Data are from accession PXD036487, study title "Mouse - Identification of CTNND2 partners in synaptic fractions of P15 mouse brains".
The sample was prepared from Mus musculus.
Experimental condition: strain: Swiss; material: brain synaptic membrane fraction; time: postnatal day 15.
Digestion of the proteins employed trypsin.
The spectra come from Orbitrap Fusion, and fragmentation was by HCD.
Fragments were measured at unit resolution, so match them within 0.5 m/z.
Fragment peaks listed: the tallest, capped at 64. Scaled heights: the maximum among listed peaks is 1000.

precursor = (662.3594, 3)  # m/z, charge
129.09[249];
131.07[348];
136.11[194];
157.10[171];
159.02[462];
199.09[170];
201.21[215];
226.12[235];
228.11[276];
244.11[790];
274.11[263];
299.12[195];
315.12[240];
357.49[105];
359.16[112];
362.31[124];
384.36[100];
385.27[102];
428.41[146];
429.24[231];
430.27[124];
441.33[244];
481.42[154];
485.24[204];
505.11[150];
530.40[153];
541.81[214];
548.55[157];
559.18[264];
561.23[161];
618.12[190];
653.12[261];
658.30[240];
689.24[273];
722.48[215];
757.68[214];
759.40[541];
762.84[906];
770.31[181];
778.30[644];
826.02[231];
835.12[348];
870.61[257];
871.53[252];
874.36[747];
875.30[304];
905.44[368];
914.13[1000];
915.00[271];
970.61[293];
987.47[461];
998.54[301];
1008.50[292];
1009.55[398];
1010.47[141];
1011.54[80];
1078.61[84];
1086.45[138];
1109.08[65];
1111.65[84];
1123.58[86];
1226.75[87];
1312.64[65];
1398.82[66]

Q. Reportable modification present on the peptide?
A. No.

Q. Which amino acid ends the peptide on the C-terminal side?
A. K, lysine.

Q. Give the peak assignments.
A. 244.11 (y2 +PK) | 315.12 (y3 +A) | 429.24 (y4 +N) | 658.30 (y6 +ND) | 759.40 (y7 +T) | 874.36 (y8 +D) | 987.47 (y9 +L) | 1086.45 (y10 +V) | 778.30 (y14(2+)) | 835.12 (y15(2+) +L) | 870.61 (y16(2+) +A) | 914.13 (y17(2+) +S) | 159.02 (b2 +AS) | 998.54 (b10) | 1111.65 (b11 +L) | 1226.75 (b12 +D) | 129.09 (y1-H2O) | 226.12 (y2-H2O) | 485.24 (y9-H2O(2+)) | 826.02 (y15-H2O(2+)) | 228.11 (b3-H2O) | 299.12 (b4-H2O) | 441.33 (b9-H2O(2+)) | 131.07 (a2) | 875.30 (y8 isotope)

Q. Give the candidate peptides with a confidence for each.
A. ASSALLRVTVLDTNDNAPK
How sure: confident, 99%

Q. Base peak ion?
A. Identity of m/z 914.13: y17(2+) - the last 17 residues (SALLRVTVLDTNDNAPK), charge 2+.

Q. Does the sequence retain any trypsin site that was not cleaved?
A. The chain stayed uncut after R7, which makes 1.